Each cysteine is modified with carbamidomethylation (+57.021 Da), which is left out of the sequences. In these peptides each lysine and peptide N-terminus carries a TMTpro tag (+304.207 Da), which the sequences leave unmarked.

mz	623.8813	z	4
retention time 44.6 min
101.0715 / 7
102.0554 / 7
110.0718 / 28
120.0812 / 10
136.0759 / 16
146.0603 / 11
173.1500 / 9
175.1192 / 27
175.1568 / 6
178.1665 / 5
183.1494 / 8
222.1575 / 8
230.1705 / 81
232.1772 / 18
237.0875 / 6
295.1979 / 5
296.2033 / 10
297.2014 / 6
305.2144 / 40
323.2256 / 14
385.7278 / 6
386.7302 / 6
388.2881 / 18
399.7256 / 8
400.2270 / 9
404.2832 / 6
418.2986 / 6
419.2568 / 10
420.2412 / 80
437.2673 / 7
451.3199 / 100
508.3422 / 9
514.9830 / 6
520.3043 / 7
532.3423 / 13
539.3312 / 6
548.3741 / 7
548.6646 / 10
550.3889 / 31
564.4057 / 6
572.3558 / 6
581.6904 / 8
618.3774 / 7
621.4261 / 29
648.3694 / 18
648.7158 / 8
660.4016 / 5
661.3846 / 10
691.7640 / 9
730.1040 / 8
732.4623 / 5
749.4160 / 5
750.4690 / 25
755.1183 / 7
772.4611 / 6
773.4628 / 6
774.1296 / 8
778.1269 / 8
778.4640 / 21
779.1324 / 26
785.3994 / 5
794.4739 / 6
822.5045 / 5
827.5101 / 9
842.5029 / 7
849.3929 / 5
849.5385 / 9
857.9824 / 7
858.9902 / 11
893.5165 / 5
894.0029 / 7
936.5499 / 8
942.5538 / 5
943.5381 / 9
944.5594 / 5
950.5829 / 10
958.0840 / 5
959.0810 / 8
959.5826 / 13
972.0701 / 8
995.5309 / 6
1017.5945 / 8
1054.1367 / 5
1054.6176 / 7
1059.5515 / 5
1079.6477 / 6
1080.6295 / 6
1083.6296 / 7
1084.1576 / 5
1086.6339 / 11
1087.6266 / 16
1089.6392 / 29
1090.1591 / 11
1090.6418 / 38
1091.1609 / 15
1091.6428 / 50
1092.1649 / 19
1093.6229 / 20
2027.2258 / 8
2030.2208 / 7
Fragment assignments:
y1	451.3199
y2	550.3889
y3	621.4261
y4	750.4690
y5	849.5385
y6	950.5829
y10^3	691.7640
b1	420.2412
b5^3	514.9830
b6^3	548.6646
b7^3	581.6904
b8^2	936.5499
b9^2	972.0701
y4-H2O	732.4623
immonium E	102.0554
intact tag	305.2144
Assignment: N(deam)KKEETVEAVK
Reliability: strong
Elemental formula: C86[13C]28H194N18[15N]8O33 | Backbone bonds with an ion: 7 of 10 | Residues whose order the peaks leave open: K2-E5

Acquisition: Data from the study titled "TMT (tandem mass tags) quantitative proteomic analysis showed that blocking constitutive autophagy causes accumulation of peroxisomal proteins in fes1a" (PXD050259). Sample organism: Arabidopsis thaliana. Sample conditions: material: seedlings; medium: MS solid medium. The digest was prepared with trypsin. Mass spectrometer Q Exactive HF, fragmentation HCD.